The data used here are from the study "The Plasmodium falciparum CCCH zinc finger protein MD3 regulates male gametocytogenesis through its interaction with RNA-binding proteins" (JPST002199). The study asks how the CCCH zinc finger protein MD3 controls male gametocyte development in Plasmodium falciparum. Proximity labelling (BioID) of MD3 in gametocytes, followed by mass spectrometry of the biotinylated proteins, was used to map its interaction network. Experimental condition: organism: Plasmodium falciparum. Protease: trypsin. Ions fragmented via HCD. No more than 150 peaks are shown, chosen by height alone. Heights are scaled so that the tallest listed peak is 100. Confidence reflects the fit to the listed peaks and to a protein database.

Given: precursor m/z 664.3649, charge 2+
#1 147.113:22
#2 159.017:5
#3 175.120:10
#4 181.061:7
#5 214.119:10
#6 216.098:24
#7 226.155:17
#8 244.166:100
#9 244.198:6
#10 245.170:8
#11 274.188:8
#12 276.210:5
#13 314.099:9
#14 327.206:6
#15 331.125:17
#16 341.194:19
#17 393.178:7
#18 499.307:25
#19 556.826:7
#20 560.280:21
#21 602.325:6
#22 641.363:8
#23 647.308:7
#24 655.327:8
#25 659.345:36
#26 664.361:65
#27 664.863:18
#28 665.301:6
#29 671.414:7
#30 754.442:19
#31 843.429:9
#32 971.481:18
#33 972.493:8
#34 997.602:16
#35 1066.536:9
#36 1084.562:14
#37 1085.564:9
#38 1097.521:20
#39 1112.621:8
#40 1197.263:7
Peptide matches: {"SQDPTKSVQIPK": "very strong"}
Modified residues: none; Elemental formula: C57H98N16O20; Calculated mass: 1326.7143 Da; Matched intensity: 66%; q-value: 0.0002; Stretches of unproven order: S1-Q2, P4-K6, S7-V8
Fragment assignments:
y1 147.113
y2 244.166
y6 671.414
y9 997.602
y9++ 499.307
y10 1112.621
y10++ 556.826
b2 216.098
b3 331.125
b8 843.429
b9 971.481
b10 1084.562
y2-H2O 226.155
y6-H2O++ 327.206
b3-NH3 314.099
b10-H2O 1066.536
parent++ 664.361
PTKSVQ internal 641.363
y2 M+1 245.170
parent++ M+1 664.863
b10 M+1 1085.564